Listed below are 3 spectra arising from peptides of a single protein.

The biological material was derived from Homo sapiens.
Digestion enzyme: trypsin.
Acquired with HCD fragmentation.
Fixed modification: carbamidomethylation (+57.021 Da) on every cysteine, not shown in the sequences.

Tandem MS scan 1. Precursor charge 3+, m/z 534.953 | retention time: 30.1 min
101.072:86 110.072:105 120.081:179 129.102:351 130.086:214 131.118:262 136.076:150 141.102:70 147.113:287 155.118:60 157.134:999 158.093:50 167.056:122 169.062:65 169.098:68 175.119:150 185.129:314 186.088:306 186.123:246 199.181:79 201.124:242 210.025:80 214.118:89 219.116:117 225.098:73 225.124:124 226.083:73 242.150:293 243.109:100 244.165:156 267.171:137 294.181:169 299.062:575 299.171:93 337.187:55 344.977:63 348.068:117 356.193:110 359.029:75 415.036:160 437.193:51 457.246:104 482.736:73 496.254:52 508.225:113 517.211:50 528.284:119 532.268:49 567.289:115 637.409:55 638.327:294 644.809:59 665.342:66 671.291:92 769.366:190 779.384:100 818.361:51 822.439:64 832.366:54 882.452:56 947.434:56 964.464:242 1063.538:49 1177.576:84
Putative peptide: AILQNVGQNHAYFK [confident, 99%]
Annotation:
157.134: a2
129.102: y1-H2O
185.129: b2
147.113: y1
964.464: y8
130.086: y1-NH3
120.081: imm. F
294.181: y2
136.076: imm. Y
528.284: y4
356.193: int LQN
110.072: imm. H
457.246: y3
779.384: y6
101.072: imm. Q
1177.576: y10
482.736: y8++
665.342: y5
644.809: y11-NH3++
947.434: y8-NH3
437.193: int GQNH
532.268: y9++
1063.538: y9
Further peaks fit a co-eluting peptide: ANLMAAYTGR (2+), giving y1 175.119, b2 186.088, b3 299.171, y4 496.254, y5 567.289, y6 638.327, y7 769.366, y8 882.452

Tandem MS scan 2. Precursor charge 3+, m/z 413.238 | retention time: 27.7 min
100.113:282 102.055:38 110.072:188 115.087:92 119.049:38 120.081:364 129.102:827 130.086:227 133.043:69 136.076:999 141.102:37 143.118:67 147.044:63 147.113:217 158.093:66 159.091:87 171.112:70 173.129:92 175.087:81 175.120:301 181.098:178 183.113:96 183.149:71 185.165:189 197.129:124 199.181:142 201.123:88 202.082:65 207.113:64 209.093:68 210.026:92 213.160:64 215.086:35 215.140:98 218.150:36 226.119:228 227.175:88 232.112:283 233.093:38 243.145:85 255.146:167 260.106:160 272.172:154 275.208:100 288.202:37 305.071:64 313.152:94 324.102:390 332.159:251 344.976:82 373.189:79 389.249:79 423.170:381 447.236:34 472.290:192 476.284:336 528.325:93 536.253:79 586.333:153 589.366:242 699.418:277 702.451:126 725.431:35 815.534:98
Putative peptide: YCVIILSNKK [confident, 99%]
Annotation:
136.076: imm. Y
129.102: y1-H2O
324.102: b2
423.170: b3
476.284: y4
589.366: y5
130.086: y1-NH3
147.113: y1
702.451: y6
275.208: y2
815.534: y7
389.249: y3
536.253: b4
373.189: int CVI
133.043: imm. C(cam)

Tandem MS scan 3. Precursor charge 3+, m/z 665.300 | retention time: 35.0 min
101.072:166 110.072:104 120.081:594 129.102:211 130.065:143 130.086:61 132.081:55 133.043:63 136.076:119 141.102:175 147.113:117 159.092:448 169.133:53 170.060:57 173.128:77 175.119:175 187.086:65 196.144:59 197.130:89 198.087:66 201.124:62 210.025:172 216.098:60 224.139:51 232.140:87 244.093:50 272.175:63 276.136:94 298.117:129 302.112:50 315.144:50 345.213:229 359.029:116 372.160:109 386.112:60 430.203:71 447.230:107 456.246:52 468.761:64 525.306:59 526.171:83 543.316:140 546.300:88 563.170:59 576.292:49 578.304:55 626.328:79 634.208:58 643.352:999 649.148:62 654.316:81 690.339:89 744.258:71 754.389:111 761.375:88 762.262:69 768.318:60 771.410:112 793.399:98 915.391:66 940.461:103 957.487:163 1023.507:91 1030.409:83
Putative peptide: QNCCAQFQWQPVNTGR [confident, 99%]
Annotation:
643.352: y6
120.081: imm. F
159.092: imm. W
175.119: y1
101.072: a1
957.487: y8
771.410: y7
754.389: y7-NH3
447.230: y4
940.461: y8-NH3
276.136: int QF
197.130: int PV
546.300: y5
232.140: y2
626.328: y6-NH3
430.203: y4-NH3
744.258: b6-H2O
762.262: b6
198.087: int NT-H2O
133.043: imm. C(cam)
386.112: b3-NH3
216.098: int NT
563.170: b4
634.208: b5
169.133: int PV-CO
315.144: int QW

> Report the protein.
Cilia- and flagella-associated protein 47 (CFAP47, Q6ZTR5).